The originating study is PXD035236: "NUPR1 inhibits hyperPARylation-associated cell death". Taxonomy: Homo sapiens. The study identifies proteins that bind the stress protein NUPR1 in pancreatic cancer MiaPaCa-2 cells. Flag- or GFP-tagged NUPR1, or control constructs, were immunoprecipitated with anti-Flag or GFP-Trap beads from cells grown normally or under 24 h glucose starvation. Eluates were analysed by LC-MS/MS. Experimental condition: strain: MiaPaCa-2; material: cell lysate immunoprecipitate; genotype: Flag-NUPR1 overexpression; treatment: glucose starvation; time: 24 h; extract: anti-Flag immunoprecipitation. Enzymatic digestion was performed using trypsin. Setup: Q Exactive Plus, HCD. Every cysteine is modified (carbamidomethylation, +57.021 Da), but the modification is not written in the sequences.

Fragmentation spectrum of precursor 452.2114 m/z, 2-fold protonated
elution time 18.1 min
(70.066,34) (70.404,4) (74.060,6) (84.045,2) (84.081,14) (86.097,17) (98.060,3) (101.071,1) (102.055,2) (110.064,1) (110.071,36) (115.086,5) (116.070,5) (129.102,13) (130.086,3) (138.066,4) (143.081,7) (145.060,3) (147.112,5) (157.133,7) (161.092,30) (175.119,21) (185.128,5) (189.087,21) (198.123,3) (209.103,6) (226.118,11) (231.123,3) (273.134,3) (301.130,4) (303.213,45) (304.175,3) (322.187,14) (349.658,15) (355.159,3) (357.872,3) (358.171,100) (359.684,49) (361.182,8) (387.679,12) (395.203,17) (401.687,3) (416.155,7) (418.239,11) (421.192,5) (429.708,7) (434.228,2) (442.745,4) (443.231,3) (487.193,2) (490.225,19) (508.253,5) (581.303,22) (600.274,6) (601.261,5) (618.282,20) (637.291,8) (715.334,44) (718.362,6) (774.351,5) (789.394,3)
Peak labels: 175.119: y(1) | 361.182: y(3) | 490.225: y(4) | 618.282: y(5) | 715.334: y(6) | 358.171: y(6)++ | 401.687: y(7)++ | 189.087: b(2) | 601.261: y(5)-NH3 | 301.130: y(5)-NH3++ | 349.658: y(6)-NH3++ | 74.060: a(1) | 161.092: a(2) | 198.123: int(PQ-CO) | 226.118: int(PQ) | 355.159: int(PQE) | 70.066: Imm-P | 84.045: Imm-E-H2O | 101.071: Imm-Q | 102.055: Imm-E
Leading candidate: TSPQEGER
How sure: 99%
Alternative assignments: none found
PTMs: none; Precursor error: -1.2 ppm; Explained intensity: 48%; Backbone bonds with an ion: 6 of 7; Protein: DNA-dependent protein kinase catalytic subunit (PRKDC, P78527); Protein's organism: Homo sapiens
Further peaks fit a co-eluting peptide: KHEGFER (2+), giving 395.203: b(3) | 508.253: y(4) | 637.291: y(5) | 774.351: y(6)